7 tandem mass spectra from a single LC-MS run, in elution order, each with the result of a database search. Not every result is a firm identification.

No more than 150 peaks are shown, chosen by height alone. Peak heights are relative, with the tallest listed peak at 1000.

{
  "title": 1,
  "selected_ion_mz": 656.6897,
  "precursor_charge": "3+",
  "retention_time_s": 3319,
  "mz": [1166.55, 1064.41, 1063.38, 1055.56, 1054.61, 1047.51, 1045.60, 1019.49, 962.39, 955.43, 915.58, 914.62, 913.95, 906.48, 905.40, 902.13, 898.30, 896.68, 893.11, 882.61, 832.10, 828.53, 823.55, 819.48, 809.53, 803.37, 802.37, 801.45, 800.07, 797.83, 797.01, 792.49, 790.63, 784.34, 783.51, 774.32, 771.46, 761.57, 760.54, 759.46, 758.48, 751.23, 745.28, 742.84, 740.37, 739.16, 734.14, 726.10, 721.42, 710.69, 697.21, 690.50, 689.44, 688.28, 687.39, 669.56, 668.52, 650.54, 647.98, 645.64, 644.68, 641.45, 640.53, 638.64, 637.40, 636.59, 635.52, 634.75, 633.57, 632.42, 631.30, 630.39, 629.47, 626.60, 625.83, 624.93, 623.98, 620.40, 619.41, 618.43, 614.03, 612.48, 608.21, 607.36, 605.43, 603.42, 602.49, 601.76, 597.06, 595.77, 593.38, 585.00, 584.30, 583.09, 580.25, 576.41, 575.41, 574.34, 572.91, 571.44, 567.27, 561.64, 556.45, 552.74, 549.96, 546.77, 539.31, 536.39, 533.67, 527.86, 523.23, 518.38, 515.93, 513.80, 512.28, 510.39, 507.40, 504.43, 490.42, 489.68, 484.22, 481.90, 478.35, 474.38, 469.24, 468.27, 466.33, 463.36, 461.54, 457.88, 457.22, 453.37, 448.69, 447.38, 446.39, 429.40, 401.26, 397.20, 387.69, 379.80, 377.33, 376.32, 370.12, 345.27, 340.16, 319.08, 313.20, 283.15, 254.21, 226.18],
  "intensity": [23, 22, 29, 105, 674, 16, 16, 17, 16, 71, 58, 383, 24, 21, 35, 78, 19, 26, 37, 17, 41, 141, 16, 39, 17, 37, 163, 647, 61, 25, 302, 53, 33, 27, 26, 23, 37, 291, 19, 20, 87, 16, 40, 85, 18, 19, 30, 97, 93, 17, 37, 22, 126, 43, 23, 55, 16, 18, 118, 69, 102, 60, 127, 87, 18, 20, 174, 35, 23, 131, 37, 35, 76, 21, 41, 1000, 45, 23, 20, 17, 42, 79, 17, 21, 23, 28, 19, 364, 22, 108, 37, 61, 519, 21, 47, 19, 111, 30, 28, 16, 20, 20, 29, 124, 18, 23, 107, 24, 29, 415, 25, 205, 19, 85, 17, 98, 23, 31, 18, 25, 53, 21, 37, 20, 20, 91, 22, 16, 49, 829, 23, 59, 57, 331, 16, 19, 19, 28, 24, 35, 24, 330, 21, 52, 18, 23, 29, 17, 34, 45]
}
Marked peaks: 376.32 (y1 +K(+229.16)); 447.38 (y2 +A); 518.38 (y3 +A); 575.41 (y4 +G); 632.42 (y5 +G); 689.44 (y6 +G); 914.62 (y9 +PGA); 457.88 (y9²⁺); 584.30 (y12²⁺ +PGV); 801.45 (b7); 955.43 (b9 +PG); 1054.61 (b10 +V); 527.86 (b10²⁺); 640.53 (b13²⁺ +PGA); 726.10 (b16²⁺ +GGG); 761.57 (b17²⁺ +A); 797.01 (b18²⁺ +A); 595.77 (b12-H2O²⁺); 377.33 (y1 M+1); 576.41 (y4 M+1); 633.57 (y5 M+1); 690.50 (y6 M+1); 802.37 (b7 M+1); 915.58 (y9 M+1); 1055.56 (b10 M+1)
Possible identities:
  (+229.16)-EN(+0.98)GGGGVPGVPGAGGGAAK(+229.16) (strong, 90%)
Precursor mass error: -0.3 ppm | Bonds covered: 9 of 18 | From protein: B-cell lymphoma/leukemia 11B (BCL11B, Q9C0K0) | Protein positions: 567-585 | Precursor neutral mass: 1967.047 Da | Order taken from the database: E1-V7, P8-G9, P11-A13

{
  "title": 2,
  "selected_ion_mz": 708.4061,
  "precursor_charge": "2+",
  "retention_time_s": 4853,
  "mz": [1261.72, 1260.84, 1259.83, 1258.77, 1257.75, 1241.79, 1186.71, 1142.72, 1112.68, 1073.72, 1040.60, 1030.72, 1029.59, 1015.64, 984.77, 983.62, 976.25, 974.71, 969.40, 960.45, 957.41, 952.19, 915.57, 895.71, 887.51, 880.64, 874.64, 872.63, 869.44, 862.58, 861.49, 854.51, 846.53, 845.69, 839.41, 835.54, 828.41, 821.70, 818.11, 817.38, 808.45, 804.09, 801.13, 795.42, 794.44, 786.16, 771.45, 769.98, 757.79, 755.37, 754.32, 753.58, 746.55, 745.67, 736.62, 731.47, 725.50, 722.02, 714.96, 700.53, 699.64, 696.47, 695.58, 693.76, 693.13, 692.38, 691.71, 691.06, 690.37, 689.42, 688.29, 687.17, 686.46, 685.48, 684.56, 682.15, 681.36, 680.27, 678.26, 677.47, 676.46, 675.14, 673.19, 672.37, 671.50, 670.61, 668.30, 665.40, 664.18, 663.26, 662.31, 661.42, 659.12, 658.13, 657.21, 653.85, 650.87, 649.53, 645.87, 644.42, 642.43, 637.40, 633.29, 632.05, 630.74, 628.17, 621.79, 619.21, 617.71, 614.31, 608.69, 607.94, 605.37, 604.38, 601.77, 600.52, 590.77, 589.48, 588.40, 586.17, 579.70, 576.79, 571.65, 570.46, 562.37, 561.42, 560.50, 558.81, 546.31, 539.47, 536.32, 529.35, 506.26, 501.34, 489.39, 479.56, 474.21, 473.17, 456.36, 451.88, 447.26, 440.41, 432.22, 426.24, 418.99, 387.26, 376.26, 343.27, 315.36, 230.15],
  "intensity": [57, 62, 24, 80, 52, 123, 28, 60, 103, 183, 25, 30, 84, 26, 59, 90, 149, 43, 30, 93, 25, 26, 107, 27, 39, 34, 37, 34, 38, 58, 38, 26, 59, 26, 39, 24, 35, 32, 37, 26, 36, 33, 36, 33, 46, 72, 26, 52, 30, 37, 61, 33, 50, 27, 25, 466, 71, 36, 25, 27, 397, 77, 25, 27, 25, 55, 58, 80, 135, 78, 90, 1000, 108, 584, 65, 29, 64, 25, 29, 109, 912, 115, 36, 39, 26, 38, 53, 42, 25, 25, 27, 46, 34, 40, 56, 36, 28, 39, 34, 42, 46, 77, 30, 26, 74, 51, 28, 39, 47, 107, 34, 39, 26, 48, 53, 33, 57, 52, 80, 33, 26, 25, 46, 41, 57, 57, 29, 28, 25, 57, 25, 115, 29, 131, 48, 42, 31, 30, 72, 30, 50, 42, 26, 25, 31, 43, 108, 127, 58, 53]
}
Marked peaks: 387.26 (y3 +LVR); 501.34 (y4 +N); 731.47 (y6 +TE); 846.53 (y7 +N(+0.98)); 960.45 (y8 +N); 1073.72 (y9 +I); 343.27 (b1 +(+229.16)-I); 456.36 (b2 +I); 570.46 (b3 +N); 685.48 (b4 +N(+0.98)); 915.57 (b6 +TE); 1029.59 (b7 +N); 1142.72 (b8 +L); 1241.79 (b9 +V); 315.36 (a1); 699.64 (p-H2O²⁺); 686.46 (b4 M+1); 1030.72 (b7 M+1)
Possible identities:
  (+229.16)-IINN(+0.98)TENLVR (very strong, 99%)
Precursor mass error: -0.4 ppm | Bonds covered: 8 of 9 | From protein: Phosphoserine aminotransferase (PSAT1, Q9Y617) | Protein positions: 52-61 | Precursor neutral mass: 1414.798 Da | Order taken from the database: T5-E6

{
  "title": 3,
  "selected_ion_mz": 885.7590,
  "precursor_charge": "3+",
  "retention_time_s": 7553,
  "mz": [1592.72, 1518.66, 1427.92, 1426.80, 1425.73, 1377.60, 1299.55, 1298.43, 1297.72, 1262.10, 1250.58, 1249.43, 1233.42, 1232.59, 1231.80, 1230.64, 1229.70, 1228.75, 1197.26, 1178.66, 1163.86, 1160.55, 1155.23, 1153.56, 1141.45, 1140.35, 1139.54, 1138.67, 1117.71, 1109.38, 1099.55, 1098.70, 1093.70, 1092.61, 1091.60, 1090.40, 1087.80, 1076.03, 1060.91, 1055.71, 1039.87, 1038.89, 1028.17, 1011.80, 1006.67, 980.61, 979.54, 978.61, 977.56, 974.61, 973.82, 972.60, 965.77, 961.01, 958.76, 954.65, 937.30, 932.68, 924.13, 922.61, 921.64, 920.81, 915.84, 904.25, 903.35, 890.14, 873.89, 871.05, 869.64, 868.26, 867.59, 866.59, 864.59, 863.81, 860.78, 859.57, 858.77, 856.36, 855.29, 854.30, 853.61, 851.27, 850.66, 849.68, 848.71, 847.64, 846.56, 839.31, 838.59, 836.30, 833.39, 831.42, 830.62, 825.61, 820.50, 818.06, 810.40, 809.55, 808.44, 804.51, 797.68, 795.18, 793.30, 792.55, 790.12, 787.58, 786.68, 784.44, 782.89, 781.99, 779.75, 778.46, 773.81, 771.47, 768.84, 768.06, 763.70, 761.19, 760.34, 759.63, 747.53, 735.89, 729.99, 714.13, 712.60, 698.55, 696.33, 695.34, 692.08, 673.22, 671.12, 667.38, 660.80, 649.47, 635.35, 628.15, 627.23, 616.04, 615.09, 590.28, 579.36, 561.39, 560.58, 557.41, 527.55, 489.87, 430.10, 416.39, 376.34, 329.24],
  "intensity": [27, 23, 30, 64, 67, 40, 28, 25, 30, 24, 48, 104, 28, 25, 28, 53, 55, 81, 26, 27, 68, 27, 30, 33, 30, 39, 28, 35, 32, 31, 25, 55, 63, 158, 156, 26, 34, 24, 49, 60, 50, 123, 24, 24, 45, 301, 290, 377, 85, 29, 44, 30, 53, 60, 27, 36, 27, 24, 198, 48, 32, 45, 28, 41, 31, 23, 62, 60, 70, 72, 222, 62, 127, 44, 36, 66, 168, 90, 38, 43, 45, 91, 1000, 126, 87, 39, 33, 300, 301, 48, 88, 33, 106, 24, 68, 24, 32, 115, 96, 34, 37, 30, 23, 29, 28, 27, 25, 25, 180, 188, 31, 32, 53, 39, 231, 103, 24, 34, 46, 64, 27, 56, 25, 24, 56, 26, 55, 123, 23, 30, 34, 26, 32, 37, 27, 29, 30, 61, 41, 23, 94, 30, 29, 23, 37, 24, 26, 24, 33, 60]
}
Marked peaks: 695.34 (y5); 808.44 (y6 +L); 978.61 (y8 +GI); 1091.60 (y9 +L); 1228.75 (y10 +H); 839.31 (y13²⁺ +C(+57.02)C(+57.02)Q); 329.24 (b1 +(+229.16)-V); 416.39 (b2 +S); 579.36 (b3 +Y); 977.56 (b7); 1425.73 (b10 +C(+57.02)C(+57.02)Q); 781.99 (b11²⁺ +H); 838.59 (b12²⁺ +L); 561.39 (b3-H2O); 696.33 (y5 M+1); 979.54 (y8 M+1); 1229.70 (y10 M+1); 1426.80 (b10 M+1)
Possible identities:
  (+229.16)-VSYPTAEC(+57.02)C(+57.02)QHLGILC(+57.02)LC(+57.02)SR selected as M+2 (strong, 85%)
  (+229.16)-VSYPTAEC(+57.02)C(+57.02)Q(+0.98)HLGILC(+57.02)LC(+57.02)SR selected as M+1 (very weak, 10%)
The 1 Da shift has two readings: isotope or deamidation.
Bonds covered: 9 of 19 | From protein: Activating molecule in BECN1-regulated autophagy protein 1 (AMBRA1, Q9C0C7) | Protein positions: 294-313 | Precursor neutral mass: 2654.255 Da (M+2 peak) | Order taken from the database: P4-E7, C8-Q10, G13-I14, C16-R20

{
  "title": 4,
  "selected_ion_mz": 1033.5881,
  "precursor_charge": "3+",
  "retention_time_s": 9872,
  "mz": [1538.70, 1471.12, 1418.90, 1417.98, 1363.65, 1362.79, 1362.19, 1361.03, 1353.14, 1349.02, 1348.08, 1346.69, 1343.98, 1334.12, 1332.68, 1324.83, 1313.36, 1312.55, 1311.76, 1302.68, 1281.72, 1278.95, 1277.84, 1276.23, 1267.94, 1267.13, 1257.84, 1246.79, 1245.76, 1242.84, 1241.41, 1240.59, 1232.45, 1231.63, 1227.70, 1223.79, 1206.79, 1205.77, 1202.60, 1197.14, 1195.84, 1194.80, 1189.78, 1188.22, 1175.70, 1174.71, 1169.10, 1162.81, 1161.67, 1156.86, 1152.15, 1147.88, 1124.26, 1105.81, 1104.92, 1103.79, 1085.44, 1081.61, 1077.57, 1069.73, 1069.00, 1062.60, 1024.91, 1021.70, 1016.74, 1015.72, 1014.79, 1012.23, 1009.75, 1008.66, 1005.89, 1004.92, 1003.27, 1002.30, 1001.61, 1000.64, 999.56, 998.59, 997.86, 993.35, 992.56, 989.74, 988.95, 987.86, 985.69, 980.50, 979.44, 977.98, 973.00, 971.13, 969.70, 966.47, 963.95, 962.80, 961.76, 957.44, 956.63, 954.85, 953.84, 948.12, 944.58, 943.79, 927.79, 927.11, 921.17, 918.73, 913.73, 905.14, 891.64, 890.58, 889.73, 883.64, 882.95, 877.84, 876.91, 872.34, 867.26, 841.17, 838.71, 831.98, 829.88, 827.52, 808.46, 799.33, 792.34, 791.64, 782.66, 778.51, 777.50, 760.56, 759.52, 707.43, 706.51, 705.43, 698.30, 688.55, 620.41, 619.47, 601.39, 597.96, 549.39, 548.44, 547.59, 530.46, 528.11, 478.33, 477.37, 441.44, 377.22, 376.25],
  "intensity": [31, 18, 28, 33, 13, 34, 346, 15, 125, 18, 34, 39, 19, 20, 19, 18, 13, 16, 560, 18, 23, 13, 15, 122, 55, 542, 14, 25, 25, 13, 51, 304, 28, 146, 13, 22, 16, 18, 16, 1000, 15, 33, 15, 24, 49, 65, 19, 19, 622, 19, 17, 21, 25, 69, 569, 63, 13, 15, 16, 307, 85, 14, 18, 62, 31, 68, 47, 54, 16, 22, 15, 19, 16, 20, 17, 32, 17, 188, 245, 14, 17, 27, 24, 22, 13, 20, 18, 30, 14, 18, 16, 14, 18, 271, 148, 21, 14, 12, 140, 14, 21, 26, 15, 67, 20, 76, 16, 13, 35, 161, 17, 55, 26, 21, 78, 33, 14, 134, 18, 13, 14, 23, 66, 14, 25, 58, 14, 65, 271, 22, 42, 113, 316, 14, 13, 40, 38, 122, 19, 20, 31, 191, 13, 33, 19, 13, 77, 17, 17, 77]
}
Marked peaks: 376.25 (y1 +K(+229.16)); 477.37 (y2 +T); 548.44 (y3 +A); 619.47 (y4 +A); 706.51 (y5 +S); 777.50 (y6 +A); 890.58 (y7 +L); 961.76 (y8 +A); 1103.79 (y10 +AA); 1174.71 (y11 +A); 1245.76 (y12 +A); 1417.98 (y14 +AT); 1194.80 (b6); 597.96 (b6²⁺); 962.80 (b14²⁺); 998.59 (b15²⁺ +A); 1069.73 (b17²⁺ +AA); 1104.92 (b18²⁺ +A); 1161.67 (b19²⁺ +L); 1197.14 (b20²⁺ +A); 1240.59 (b21²⁺ +S); 1276.23 (b22²⁺ +A); 1311.76 (b23²⁺ +A); 1362.19 (b24²⁺ +T); 530.46 (y3-H2O); 688.55 (y5-H2O); 1231.63 (b21-H2O²⁺); 377.22 (y1 M+1); 478.33 (y2 M+1); 549.39 (y3 M+1); 620.41 (y4 M+1); 707.43 (y5 M+1); 778.51 (y6 M+1); 891.64 (y7 M+1); 1175.70 (y11 M+1); 1195.84 (b6 M+1); 1418.90 (y14 M+1)
Possible identities:
  (+229.16)-K(+229.16)VEHEISEGN(+0.98)VATAAAAALASAATK(+229.16) (strong, 85%)
Precursor mass error: +6.4 ppm | Bonds covered: 13 of 24 | From protein: SWI/SNF complex subunit SMARCC1 (SMARCC1, Q92922) | Protein positions: 856-880 | Precursor neutral mass: 3097.742 Da | Order taken from the database: K1-I6, S7-V11, A12-T13

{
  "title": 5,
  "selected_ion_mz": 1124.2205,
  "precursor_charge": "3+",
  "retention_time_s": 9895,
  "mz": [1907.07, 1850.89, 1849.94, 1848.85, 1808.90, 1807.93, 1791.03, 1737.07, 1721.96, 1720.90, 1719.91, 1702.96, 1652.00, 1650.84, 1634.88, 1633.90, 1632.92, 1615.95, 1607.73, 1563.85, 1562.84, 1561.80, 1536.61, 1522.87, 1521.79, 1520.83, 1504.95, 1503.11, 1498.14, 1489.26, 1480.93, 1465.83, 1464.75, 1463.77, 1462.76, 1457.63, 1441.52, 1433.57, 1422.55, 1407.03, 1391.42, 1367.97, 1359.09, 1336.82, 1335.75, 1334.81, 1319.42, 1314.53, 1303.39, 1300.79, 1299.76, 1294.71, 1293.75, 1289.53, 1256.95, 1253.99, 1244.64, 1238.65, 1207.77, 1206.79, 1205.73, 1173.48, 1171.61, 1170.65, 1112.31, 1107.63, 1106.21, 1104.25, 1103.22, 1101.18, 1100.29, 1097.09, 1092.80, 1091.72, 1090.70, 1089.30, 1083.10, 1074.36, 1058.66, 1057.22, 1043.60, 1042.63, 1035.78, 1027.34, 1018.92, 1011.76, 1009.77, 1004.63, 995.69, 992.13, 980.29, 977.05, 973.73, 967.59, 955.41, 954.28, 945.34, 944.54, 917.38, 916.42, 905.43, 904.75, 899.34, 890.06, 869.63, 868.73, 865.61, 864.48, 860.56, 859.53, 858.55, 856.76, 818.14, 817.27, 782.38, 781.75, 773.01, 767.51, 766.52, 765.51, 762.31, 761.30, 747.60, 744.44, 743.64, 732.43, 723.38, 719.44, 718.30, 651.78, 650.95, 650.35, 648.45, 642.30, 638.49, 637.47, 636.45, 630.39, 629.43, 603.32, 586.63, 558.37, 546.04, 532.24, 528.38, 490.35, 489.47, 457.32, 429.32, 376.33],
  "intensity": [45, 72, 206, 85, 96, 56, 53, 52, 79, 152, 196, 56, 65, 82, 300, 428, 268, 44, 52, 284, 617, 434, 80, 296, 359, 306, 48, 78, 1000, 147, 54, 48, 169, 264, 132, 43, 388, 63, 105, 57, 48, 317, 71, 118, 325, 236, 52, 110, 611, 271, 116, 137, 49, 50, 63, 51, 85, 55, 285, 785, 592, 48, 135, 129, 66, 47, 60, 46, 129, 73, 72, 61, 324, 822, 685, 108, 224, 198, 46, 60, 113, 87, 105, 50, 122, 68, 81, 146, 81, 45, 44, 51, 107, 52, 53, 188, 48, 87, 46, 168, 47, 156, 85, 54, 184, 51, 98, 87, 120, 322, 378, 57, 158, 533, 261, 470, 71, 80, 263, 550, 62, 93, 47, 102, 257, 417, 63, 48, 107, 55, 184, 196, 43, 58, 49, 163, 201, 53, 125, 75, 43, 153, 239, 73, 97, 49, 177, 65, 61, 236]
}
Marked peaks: 376.33 (y1 +K(+229.16)); 489.47 (y2 +L); 636.45 (y3 +F); 765.51 (y4 +E); 864.48 (y5 +V); 1090.70 (y7 +PE); 546.04 (y7²⁺); 1205.73 (y8 +D); 1334.81 (y9 +E); 1520.83 (y11 +GE); 1807.93 (y14 +ASE); 904.75 (y14²⁺); 1035.78 (y16²⁺ +YV); 1100.29 (y17²⁺ +E); 457.32 (b2 +(+229.16)-NL); 558.37 (b3 +T); 629.43 (b4 +A); 1043.60 (b8); 1171.61 (b9 +Q); 1300.79 (b10 +E); 1562.84 (b12 +YV); 1633.90 (b13 +A); 817.27 (b13²⁺); 1849.94 (b15 +SE); 1083.10 (b18²⁺ +GEE); 1303.39 (b22²⁺); 1367.97 (b23²⁺ +E); 1441.52 (b24²⁺ +F); 1498.14 (b25²⁺ +L); 747.60 (y4-H2O); 1719.91 (y13-NH3); 1009.77 (b17-H2O²⁺); 1244.64 (b21-H2O²⁺); 429.32 (a2); 732.43 (y10²⁺ or b11²⁺); 954.28 (y15²⁺ or b16²⁺); 1463.77 (y10 or b11); 490.35 (y2 M+1); 630.39 (b4 M+1); 766.52 (y4 M+1); 1521.79 (y11 M+1); 1563.85 (b12 M+1); 1634.88 (b13 M+1); 1850.89 (b15 M+1)
Possible identities:
  (+229.16)-NLTAN(+0.98)DPSQEYVASEGEEDPEVEFLK(+229.16) selected as M+1 (weak, 45%)
  (+229.16)-NLTANDPSQEYVASEGEEDPEVEFLK(+229.16) selected as M+2 (very weak, 30%)
  (+229.16)-NLTANDPSQ(+0.98)EYVASEGEEDPEVEFLK(+229.16) selected as M+1 (very weak, 15%)
The 1 Da shift has two readings: isotope or deamidation.
From protein: Corepressor interacting with RBPJ 1 (CIR1, Q86X95) | Protein positions: 189-214 | Precursor neutral mass: 3369.640 Da (M+1 peak)

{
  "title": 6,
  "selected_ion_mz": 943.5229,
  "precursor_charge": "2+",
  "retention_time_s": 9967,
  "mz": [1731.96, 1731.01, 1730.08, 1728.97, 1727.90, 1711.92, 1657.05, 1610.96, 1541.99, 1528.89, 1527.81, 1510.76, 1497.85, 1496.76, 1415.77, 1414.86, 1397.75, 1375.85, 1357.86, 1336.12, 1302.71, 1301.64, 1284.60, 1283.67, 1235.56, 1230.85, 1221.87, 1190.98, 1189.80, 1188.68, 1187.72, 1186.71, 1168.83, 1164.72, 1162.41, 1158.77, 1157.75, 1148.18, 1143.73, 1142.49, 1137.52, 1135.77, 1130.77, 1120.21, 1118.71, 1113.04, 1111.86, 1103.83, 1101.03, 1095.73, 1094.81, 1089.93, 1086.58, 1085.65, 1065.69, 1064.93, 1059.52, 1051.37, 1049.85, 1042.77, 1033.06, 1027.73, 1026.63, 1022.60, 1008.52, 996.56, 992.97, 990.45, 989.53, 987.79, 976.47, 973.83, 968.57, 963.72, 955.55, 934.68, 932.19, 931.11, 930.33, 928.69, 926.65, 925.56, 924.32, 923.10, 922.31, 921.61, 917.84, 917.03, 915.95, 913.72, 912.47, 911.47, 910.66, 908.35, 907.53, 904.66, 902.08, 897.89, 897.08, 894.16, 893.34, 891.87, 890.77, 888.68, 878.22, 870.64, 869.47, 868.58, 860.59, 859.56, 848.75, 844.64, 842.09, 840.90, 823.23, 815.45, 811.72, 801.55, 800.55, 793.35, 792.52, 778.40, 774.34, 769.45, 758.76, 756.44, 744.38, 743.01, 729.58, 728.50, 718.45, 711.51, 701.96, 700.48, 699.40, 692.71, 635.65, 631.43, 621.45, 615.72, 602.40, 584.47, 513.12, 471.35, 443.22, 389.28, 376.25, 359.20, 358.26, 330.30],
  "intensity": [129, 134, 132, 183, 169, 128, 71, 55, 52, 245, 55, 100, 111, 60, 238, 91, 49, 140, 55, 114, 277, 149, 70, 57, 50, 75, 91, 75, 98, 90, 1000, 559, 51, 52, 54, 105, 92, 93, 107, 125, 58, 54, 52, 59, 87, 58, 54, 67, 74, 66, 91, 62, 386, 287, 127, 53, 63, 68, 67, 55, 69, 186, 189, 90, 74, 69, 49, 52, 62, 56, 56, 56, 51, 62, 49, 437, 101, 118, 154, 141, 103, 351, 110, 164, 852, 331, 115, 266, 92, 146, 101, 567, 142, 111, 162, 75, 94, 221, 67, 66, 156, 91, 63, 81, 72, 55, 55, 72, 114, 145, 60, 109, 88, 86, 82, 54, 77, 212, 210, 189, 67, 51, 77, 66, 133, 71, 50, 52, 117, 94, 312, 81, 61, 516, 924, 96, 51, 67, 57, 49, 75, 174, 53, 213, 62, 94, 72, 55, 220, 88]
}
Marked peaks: 389.28 (y3 +ITR); 631.43 (y5 +LE); 728.50 (y6 +P); 859.56 (y7 +M); 1085.65 (y9 +PE); 1186.71 (y10 +T); 1301.64 (y11 +D); 1414.86 (y12 +L); 1527.81 (y13 +I); 358.26 (b1 +(+229.16)-Q); 471.35 (b2 +I); 584.47 (b3 +L); 699.40 (b4 +D); 800.55 (b5 +T); 1026.63 (b7 +PE); 1157.75 (b8 +M); 1496.76 (b11 +PLE); 711.51 (y6-NH3); 1283.67 (y11-H2O); 1284.60 (y11-NH3); 1397.75 (y12-NH3); 1008.52 (b7-H2O); 330.30 (a1); 359.20 (b1 M+1); 700.48 (b4 M+1)
Possible identities:
  (+229.16)-QILDTPEMPLEITR selected as M+1 (very strong, 99%)
Bonds covered: 9 of 13 | From protein: Uncharacterized protein C2orf42 (C2orf42, Q9NWW7) | Protein positions: 445-458 | Precursor neutral mass: 1885.031 Da (M+1 peak) | Order taken from the database: P6-E7, L10-E11, I12-R14

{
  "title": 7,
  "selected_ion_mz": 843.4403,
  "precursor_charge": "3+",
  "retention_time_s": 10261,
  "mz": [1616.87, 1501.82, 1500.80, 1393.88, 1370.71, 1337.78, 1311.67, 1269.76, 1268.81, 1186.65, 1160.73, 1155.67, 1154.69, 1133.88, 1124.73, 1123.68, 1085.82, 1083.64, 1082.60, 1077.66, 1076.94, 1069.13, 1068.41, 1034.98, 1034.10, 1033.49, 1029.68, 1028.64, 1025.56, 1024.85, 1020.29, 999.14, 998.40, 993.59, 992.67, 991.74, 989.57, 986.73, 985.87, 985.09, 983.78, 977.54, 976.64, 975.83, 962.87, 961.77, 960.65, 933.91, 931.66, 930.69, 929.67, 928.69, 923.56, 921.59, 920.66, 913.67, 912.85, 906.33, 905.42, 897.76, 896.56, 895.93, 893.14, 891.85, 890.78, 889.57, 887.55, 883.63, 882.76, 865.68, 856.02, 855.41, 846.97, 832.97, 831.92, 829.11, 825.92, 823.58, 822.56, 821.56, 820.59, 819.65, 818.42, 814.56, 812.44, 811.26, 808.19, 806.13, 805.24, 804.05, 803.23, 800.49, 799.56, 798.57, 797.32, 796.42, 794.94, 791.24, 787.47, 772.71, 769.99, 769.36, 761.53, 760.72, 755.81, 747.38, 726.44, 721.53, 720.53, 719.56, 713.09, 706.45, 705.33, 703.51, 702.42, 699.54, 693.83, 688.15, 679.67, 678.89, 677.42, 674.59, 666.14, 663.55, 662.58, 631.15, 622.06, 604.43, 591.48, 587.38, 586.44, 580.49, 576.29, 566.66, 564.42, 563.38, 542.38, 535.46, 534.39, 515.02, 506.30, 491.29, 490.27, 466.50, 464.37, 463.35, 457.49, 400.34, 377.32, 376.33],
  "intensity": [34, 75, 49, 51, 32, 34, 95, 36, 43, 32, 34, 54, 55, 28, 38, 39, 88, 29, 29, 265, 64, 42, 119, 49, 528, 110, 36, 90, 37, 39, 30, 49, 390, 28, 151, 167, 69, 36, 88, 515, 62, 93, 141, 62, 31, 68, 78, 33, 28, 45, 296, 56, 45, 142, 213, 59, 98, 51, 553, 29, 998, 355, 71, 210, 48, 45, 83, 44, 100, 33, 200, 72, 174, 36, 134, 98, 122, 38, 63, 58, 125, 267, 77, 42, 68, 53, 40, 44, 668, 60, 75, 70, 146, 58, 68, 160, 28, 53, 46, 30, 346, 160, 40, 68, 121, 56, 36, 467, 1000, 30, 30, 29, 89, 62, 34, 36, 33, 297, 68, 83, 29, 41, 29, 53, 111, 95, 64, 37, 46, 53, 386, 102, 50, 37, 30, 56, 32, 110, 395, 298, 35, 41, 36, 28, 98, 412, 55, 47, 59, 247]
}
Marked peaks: 376.33 (y1 +K(+229.16)); 463.35 (y2 +S); 534.39 (y3 +A); 720.53 (y4 +W); 819.65 (y5 +V); 920.66 (y6 +T); 991.74 (y7 +A); 1154.69 (y8 +Y); 1268.81 (y9 +N); 1500.80 (y11 +MT); 490.27 (b2 +(+229.16)-LF); 591.48 (b3 +T); 662.58 (b4 +A); 799.56 (b5 +H); 1028.64 (b7 +NN(+0.98)); 515.02 (b7²⁺); 580.49 (b8²⁺ +M); 631.15 (b9²⁺ +T); 688.15 (b10²⁺ +N); 769.36 (b11²⁺ +Y); 805.24 (b12²⁺ +A); 905.42 (b14²⁺ +TV); 998.40 (b15²⁺ +W); 1033.49 (b16²⁺ +A); 678.89 (b10-H2O²⁺); 377.32 (y1 M+1); 464.37 (y2 M+1); 535.46 (y3 M+1); 663.55 (b4 M+1); 721.53 (y4 M+1); 800.49 (b5 M+1); 820.59 (y5 M+1); 921.59 (y6 M+1); 1029.68 (b7 M+1); 1269.76 (y9 M+1)
Possible identities:
  (+229.16)-LFTAHNN(+0.98)MTNYATVWASK(+229.16) (moderate, 70%)
  (+229.16)-LFTAHN(+0.98)NMTNYATVWASK(+229.16) (very weak, 25%)
These differ only in where the modification sits.
From protein: ATP-dependent RNA helicase A (DHX9, Q08211) | Protein positions: 738-755 | Precursor neutral mass: 2527.299 Da

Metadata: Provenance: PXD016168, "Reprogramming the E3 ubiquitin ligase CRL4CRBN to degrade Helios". Taxonomy: Homo sapiens. Experimental condition: run type: fraction series; strain: Jurkat; material: cells; health: T-cell acute lymphoblastic leukemia cell line; time: 4 hours; tmt channels: vehicle (DMSO) x3, ALV1 1 µM, ALV2 1 µM; fraction: 16. Proteins were subjected to digestion with trypsin. Acquisition: CID on Orbitrap Fusion Lumos. Fragments were measured at unit resolution, so match them within 0.5 m/z.